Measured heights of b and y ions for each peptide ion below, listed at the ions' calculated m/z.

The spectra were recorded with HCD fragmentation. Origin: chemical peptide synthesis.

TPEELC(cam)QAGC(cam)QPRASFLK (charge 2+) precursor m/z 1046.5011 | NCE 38
147.113	137	y1
199.108	999	b2
260.197	182	y2
328.150	818	b3
457.193	917	b4
494.297	134	y4
570.277	161	b5
818.488	481	y7
946.547	134	y8
1106.578	346	y9
1163.599	816	y10
1234.636	820	y11
1362.695	371	y12
1522.725	579	y13
1635.809	241	y14

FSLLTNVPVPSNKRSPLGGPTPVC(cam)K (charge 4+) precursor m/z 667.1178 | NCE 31
147.113	84	y1
235.108	253	b2
307.143	106	y2
348.192	138	b3
503.265	103	y4
513.276	22	y10 2+
533.287	13	y15 3+
565.638	299	y16 3+
598.661	24	y17 3+
631.012	290	y18 3+
634.843	21	y12 2+
664.035	94	y19 3+
676.366	31	b6
701.365	23	y6
702.049	29	y20 3+
735.732	257	y21 3+
773.427	144	y22 3+
775.435	73	b7
799.428	35	y15 2+
811.121	54	y23 3+
815.408	48	y8
840.132	51	y24 3+
840.453	66	b24 3+
847.954	586	y16 2+
872.488	25	b8
897.488	82	y17 2+
946.015	999	y18 2+
995.549	46	y19 2+
1052.570	59	y20 2+
1103.094	24	y21 2+

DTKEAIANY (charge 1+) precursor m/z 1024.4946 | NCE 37
182.081	335	y1
217.082	176	b2
296.124	268	y2
345.177	259	b3
474.219	999	b4
545.257	979	b5
658.341	126	b6
729.378	52	b7

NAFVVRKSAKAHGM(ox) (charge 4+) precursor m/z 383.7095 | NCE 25
166.053	92	y1
186.087	77	b2
223.075	107	y2
315.655	22	y6 2+
333.156	13	b3
334.515	53	y9 3+
360.134	29	y3
367.538	315	y10 3+
400.561	999	y11 3+
423.219	10	y8 2+
431.171	68	y4
449.584	784	y12 3+
456.262	10	b13 3+
473.263	372	y13 3+
501.269	33	y9 2+
550.803	317	y10 2+
559.266	23	y5
600.338	339	y11 2+
630.303	30	y6
673.872	49	y12 2+
717.335	21	y7

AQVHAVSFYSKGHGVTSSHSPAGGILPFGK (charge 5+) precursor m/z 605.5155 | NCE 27
147.113	79	y1
200.103	290	b2
204.134	176	y2
224.631	191	y4 2+
281.173	112	y5 2+
299.171	52	b3
303.672	31	b6 2+
347.188	42	b7 2+
351.203	111	y3
436.230	60	b4
448.255	999	y4
471.574	30	b13 3+
478.782	679	y10 2+
490.581	44	b14 3+
502.253	29	b9 2+
507.267	111	b5
522.298	100	y11 2+
523.604	63	b15 3+
557.286	70	b16 3+
561.340	290	y5
586.297	37	b17 3+
609.817	50	b11 2+
634.343	32	y13 2+
638.328	27	b12 2+
645.346	46	y20 3+
660.994	132	b19 3+
674.357	125	y21 3+
677.859	100	y14 2+
690.005	283	b20 3+
693.368	127	b7
722.356	48	b21 3+
728.383	174	y15 2+
728.711	111	y22 3+
735.368	75	b14 2+
746.035	66	b22 3+
765.042	44	b23 3+
777.734	67	y23 3+
784.049	543	b24 3+
784.902	49	b15 2+
788.466	214	y8
806.428	47	y17 2+
806.745	104	y24 3+
821.744	259	b25 3+
840.436	71	b8
859.504	85	y9
863.447	46	y26 3+
956.556	155	y10

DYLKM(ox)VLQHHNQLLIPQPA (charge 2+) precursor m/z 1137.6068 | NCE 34
187.108	999	y2
279.098	191	b2
392.182	82	b3
412.219	421	y4
525.303	74	y5
667.312	39	b5
698.346	69	b11 2+
762.375	275	b12 2+
818.917	511	b13 2+
875.459	407	b14 2+
932.001	172	b15 2+

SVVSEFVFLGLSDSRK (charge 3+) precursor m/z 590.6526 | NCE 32
147.113	158	y1
187.108	993	b2
286.176	115	b3
390.246	230	y3
438.251	47	y8 2+
505.273	104	y4
511.785	230	y9 2+
561.319	173	y10 2+
592.305	320	y5
634.854	241	y11 2+
699.375	215	y12 2+
705.389	202	y6
742.891	605	y13 2+
762.410	999	y7
792.425	824	y14 2+
875.495	540	y8
1022.563	694	y9
1121.631	180	y10
1268.700	93	y11
1397.742	46	y12

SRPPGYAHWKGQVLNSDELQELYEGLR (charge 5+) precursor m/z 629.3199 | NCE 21
175.119	23	y1
288.203	17	y2
319.169	55	y5 2+
345.224	162	y3
375.711	60	y6 2+
433.717	8	b8 2+
440.232	25	y7 2+
474.267	220	y4
504.261	51	y8 2+
526.616	12	b14 3+
560.803	14	y9 2+
564.630	13	b15 3+
590.804	7	b10 2+
593.641	23	b16 3+
619.315	21	b11 2+
625.325	25	y10 2+
631.983	176	b17 3+
637.330	600	y5
674.998	999	b18 3+
683.344	8	b12 2+
697.695	14	y18 3+
712.692	324	b19 3+
732.878	16	b13 2+
750.414	238	y6
755.378	253	b20 3+
789.420	56	b14 2+
798.393	432	b21 3+
836.087	56	b22 3+
846.442	15	b15 2+
879.457	248	y7
953.481	7	y16 2+
1007.516	59	y8
1011.993	60	b18 2+
1068.535	26	b19 2+
1197.085	12	b21 2+